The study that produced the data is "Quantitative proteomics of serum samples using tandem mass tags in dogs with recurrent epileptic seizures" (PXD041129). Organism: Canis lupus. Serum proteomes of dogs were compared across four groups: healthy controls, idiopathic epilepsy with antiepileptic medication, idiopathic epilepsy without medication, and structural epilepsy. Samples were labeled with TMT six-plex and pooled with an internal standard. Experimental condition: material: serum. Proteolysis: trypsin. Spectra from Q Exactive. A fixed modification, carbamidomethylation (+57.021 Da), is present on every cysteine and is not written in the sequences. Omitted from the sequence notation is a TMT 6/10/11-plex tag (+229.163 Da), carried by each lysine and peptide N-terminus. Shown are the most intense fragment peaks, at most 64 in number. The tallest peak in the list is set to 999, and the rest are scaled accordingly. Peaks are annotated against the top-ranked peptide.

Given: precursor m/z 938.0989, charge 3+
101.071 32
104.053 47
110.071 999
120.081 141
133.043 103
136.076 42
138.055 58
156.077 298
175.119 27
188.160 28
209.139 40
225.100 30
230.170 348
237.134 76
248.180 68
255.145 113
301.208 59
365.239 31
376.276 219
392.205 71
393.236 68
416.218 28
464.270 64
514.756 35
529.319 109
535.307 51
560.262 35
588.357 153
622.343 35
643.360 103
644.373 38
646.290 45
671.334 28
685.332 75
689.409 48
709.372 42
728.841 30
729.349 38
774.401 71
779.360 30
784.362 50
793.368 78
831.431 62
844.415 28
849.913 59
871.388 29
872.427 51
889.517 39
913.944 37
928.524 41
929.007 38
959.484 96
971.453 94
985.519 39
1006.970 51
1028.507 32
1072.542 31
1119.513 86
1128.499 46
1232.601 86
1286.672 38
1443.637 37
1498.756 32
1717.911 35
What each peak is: 156.077 y1 +H; 255.145 y2 +V; 392.205 y3 +H; 871.388 y7; 1443.637 y12; 301.208 b1 +A; 529.319 b3 +LD; 643.360 b4 +N; 774.401 b5 +M; 831.431 b6 +G; 959.484 b7 +Q; 1119.513 b8 +C; 1232.601 b9 +L; 685.332 b10^2 +H; 728.841 b11^2 +S; 793.368 b12^2 +E; 849.913 b13^2 +L; 913.944 b14^2 +Q; 971.453 b15^2 +D; 1006.970 b16^2 +A; 237.134 y2-H2O; 784.362 b12-H2O^2; 1128.499 b18-H2O^2; 225.100 int. HS; 101.071 Q immonium; 104.053 M immonium; 110.071 H immonium; 120.081 F immonium; 133.043 C(cam) immonium; 230.170 cleaved tag; 729.349 b11^2 isotope
Sequence: ALDNMGQCLHSELQDACTFHVH
Match confidence: confident
Modifications: only the fixed ones; Formula: C115[13C]4H183N34[15N]O38S3; Precursor mass error: +0.7 ppm; Backbone bonds with an ion: 18 of 21; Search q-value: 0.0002; Organism: Canis lupus; Neutral mass: 2811.275 Da; Stretches of unproven order: L2-D3, C17-F19
Probably co-isolated: YAASSYLSLTPDK (2+, m/z 937.52): 376.276 y1; 464.270 b2; 535.307 b3; 588.357 y3; 622.343 b4; 689.409 y4; 709.372 b5; 889.517 y6; 985.519 b7; 1498.756 b12